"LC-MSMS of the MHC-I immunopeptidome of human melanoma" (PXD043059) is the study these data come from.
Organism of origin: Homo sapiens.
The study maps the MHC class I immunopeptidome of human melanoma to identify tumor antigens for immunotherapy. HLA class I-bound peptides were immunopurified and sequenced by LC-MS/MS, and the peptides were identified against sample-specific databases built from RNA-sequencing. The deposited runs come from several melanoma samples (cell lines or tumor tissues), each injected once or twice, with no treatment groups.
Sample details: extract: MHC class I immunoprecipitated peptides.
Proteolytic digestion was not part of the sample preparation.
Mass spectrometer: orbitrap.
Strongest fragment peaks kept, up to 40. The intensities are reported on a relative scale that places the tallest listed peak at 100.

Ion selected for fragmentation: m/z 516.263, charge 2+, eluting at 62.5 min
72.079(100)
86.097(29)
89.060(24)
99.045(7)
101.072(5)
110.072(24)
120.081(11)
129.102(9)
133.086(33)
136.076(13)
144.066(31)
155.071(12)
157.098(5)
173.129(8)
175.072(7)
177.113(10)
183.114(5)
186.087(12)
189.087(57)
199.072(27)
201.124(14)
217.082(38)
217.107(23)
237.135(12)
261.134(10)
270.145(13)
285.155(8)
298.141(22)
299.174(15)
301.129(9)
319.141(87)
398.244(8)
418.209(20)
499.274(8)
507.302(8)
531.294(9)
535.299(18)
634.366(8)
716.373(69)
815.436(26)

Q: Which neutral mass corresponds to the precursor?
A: With 1.00728 as the proton mass, (m/z − 1.00728) × 2 = 1030.511 Da.

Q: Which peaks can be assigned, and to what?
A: immonium L/I at 86.097, immonium Q at 101.072, immonium H at 110.072, VG-CO internal at 129.102, immonium Y at 136.076, VG internal at 157.098, TV-CO internal at 173.129, TV-H2O internal at 183.114, GQ internal at 186.087, a2 at 189.087, b2-H2O at 199.072, TV internal at 201.124, b2 at 217.082, VH internal at 237.135, VGQ internal at 285.155, b3-H2O at 298.141, GQI internal at 299.174, y2-H2O at 301.129, y2 at 319.141, VGQI internal at 398.244, y3 at 418.209, y4 at 531.294, y6 at 716.373, y7 at 815.436

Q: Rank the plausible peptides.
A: DTVGQIVHY (high, 99%)

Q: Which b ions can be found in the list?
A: b2.